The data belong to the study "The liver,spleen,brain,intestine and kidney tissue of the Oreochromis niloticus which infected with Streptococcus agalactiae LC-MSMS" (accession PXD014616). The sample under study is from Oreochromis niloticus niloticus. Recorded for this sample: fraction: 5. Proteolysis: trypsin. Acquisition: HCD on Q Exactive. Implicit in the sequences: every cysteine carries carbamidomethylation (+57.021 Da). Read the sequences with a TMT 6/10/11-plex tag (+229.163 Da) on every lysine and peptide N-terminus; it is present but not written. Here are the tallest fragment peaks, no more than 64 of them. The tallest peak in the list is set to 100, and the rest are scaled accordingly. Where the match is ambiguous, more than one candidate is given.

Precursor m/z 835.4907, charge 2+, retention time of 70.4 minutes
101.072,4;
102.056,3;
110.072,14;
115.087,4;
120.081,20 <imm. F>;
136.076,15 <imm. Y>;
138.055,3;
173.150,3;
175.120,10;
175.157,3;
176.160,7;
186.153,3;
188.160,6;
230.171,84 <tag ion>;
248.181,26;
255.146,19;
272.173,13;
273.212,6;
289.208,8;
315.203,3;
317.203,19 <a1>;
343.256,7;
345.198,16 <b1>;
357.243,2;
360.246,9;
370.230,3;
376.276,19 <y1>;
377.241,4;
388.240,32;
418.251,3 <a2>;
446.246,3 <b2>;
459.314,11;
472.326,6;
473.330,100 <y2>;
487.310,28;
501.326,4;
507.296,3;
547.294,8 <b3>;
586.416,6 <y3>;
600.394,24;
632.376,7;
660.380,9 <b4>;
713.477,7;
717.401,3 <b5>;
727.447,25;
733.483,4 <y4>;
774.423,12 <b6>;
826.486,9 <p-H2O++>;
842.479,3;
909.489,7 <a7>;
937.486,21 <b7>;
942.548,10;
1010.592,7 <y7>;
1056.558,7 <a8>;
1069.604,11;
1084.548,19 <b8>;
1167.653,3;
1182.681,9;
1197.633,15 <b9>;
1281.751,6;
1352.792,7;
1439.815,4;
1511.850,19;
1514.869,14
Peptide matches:
#1 DTTLGGYFIPK 0.90
Elemental formula: C73[13C]8H126N14[15N]2O21 | Calculated mass: 1668.9493 Da | Intensity explained: 51% | Bonds covered: 10 of 10 | Source protein: Cytochrome P450 2J2 (LOC100701527, I3J385) | Taxon: Oreochromis niloticus